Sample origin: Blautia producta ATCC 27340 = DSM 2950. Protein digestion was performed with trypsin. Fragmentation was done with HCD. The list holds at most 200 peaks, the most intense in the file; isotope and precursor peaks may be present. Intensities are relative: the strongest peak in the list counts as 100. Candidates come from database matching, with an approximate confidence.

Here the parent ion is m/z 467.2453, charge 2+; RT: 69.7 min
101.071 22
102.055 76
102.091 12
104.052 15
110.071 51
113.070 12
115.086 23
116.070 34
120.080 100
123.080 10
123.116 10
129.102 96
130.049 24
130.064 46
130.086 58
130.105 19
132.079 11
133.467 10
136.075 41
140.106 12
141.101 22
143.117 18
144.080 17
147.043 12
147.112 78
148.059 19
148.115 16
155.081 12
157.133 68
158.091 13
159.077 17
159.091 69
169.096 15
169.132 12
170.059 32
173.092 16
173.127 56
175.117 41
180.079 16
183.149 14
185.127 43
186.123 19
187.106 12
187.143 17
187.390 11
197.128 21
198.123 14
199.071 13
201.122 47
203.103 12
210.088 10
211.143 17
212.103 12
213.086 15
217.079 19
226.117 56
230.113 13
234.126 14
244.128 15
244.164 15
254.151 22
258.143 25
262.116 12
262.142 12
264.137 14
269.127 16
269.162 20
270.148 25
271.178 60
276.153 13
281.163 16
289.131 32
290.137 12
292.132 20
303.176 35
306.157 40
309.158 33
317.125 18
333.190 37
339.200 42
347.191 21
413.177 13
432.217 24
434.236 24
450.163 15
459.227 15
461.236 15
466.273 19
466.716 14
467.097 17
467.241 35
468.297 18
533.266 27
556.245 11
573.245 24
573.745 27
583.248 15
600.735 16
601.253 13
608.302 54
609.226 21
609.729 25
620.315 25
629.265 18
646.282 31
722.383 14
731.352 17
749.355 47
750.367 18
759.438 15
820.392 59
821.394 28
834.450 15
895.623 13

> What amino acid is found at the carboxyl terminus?
Residue: lysine (K).

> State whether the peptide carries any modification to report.
None.

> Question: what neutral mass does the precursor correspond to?
932.476 Da, where the mass equals 2 times (m/z − 1.00728).

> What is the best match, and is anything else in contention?
LAEWTWK
Est. probability: 0.99
Competing matches: none

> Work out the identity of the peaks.
147.11 = y1 | 333.19 = y2 | 434.24 = y3 | 620.32 = y4 | 749.36 = y5 | 820.39 = y6 | 185.13 = b2 | 129.10 = y1-H2O | 130.09 = y1-NH3 | 731.35 = y5-H2O | 157.13 = a2 | 467.24 = precursor++ | 102.06 = immonium E | 159.09 = immonium W | 148.12 = y1 isotope | 821.39 = y6 isotope

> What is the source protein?
ABC transporter substrate-binding protein (GXM18_23320, A0ABX6JDH6), residues 553 to 559.

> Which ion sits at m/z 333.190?
Peak m/z 333.190 -> y2: the last 2 residues (WK), charge 1+.

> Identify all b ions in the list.
b2.

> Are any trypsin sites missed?
The peptide contains none.